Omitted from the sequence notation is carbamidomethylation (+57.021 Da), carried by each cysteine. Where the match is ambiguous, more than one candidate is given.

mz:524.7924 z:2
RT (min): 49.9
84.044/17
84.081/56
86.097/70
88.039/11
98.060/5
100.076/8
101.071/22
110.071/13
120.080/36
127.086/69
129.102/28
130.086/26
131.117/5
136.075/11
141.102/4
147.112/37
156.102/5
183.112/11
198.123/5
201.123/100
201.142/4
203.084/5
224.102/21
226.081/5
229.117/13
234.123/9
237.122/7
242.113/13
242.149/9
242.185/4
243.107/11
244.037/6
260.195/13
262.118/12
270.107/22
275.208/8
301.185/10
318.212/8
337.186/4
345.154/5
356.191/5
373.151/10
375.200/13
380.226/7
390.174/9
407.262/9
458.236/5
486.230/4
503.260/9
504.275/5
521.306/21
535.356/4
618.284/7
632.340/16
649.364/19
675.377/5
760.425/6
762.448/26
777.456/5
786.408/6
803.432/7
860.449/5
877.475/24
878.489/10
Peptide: DLQNFLK[Carbamyl]K
Confidence: tentative
Observed mass: 1047.570 Da
Fragment matches: a2 201.12; imm(L/I) 86.10; imm(K-NH3) 84.08; y1 147.11; imm(F) 120.08; y1-H2O 129.10; y1-NH3 130.09; imm(Q) 101.07; imm(Q-NH3) 84.04; b2 229.12; internal NFL 375.20; a1 88.04; y2-NH3 301.19; internal LQNF 503.26; y2 318.21; y6-NH3 803.43; b5 618.28; y5-NH3 675.38; internal LQN 356.19

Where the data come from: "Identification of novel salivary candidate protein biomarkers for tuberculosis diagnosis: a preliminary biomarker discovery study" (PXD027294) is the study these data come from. The origin of the sample is Homo sapiens. Sample conditions: material: saliva. The sample was digested using trypsin. Acquisition: HCD on Q Exactive.